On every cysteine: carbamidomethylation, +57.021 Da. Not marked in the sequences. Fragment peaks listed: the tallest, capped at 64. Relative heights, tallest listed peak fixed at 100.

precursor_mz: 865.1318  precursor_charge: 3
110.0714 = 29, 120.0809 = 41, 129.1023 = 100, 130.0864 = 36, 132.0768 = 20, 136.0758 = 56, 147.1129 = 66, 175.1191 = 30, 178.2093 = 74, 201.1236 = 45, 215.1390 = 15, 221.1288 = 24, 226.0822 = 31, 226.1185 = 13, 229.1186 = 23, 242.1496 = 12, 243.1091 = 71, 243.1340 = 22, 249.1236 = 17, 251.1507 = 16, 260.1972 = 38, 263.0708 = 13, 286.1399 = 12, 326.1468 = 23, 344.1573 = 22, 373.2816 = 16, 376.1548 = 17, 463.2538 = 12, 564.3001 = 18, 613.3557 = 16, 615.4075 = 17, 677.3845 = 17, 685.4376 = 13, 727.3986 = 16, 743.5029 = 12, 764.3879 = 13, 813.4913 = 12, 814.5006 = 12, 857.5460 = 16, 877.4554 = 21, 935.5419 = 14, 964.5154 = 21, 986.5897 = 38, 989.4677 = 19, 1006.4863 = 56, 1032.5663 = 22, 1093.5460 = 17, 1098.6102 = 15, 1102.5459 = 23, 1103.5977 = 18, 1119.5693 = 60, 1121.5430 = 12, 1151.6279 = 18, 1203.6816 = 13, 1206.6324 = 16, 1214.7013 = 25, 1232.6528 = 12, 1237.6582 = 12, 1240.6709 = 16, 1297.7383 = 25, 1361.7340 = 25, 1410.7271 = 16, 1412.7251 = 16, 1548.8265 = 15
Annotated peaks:
147.1129  y1
260.1972  y2
373.2816  y3
615.4075  y5
743.5029  y6
857.5460  y7
986.5897  y8
1214.7013  y10
1361.7340  y11
243.1091  b2
344.1573  b3
1006.4863  b8
1119.5693  b9
1232.6528  b10
129.1023  y1-18
130.0864  y1-17
1297.7383  y11-64
226.0822  b2-17
326.1468  b3-18
989.4677  b8-17
1102.5459  b9-17
201.1236  int(DL-28)
215.1390  int(IE-28)
229.1186  int(DL)
243.1340  int(IE)
263.0708  int(M[Oxidation]D)
376.1548  int(IM[Oxidation]D)
136.0758  imm Y
Proposed sequence: NQTYKIEEIIM[Oxidation]DLENKEILIK
Match confidence: 99%
Formula: C115H193N27O38S | Calculated monoisotopic mass: 2592.3721 Da | Bonds covered: 13 of 20 | Observed mass: 2592.374 Da

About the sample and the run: The sample was obtained from Borreliella burgdorferi. Experimental condition: run type: fraction series; strain: B31-5A4; extract: total proteome, high pH reversed-phase fractionation; fraction: fraction 5.